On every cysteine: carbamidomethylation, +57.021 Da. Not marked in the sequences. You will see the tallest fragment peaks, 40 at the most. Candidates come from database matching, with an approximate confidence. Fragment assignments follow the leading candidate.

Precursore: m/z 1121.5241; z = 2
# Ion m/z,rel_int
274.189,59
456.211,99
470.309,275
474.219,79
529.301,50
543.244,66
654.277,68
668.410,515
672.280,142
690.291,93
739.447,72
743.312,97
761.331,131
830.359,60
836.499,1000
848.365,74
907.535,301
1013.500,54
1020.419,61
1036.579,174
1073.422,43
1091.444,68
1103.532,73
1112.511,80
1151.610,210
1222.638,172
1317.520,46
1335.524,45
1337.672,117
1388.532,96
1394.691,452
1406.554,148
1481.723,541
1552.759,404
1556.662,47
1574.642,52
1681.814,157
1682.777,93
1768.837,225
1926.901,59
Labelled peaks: 274.189 -> y2+, 470.309 -> y4+, 668.410 -> y6+, 739.447 -> y7+, 836.499 -> y8+, 907.535 -> y9+, 1036.579 -> y10+, 1151.610 -> y11+, 1222.638 -> y12+, 1337.672 -> y13+, 1394.691 -> y14+, 1481.723 -> y15+, 1552.759 -> y16+, 1681.814 -> y17+, 1768.837 -> y18+, 1926.901 -> y20+, 1013.500 -> y21++, 474.219 -> b5+, 690.291 -> b7+, 761.331 -> b8+, 848.365 -> b9+, 1020.419 -> b11+, 1091.444 -> b12+, 1335.524 -> b14+, 1406.554 -> b15+, 1574.642 -> b17+, 456.211 -> b5-H2O+, 543.244 -> b6-H2O+, 672.280 -> b7-H2O+, 830.359 -> b9-H2O+, 1317.520 -> b14-H2O+, 1388.532 -> b15-H2O+, 1112.511 -> prec-H2O++
Shortlist:
- TDVGTSEASGDADEAPAPTPVVR [0.99]
PTMs: none
Molecular formula: C92H148N26O39
Theoretical neutral mass: 2241.0397 Da
Share of listed intensity explained: 93%
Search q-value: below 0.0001
Species: Myxococcus xanthus
Measured neutral mass: 2241.034 Da

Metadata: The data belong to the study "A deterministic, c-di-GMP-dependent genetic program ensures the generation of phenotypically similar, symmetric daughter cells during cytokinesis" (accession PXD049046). Organism of origin: Myxococcus xanthus. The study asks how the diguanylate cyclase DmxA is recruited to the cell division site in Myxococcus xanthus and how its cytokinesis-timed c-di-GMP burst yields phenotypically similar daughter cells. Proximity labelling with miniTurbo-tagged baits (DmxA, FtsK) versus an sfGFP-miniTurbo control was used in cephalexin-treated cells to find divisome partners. Proteins were subjected to digestion with trypsin. Acquisition: HCD on Orbitrap Exploris 480.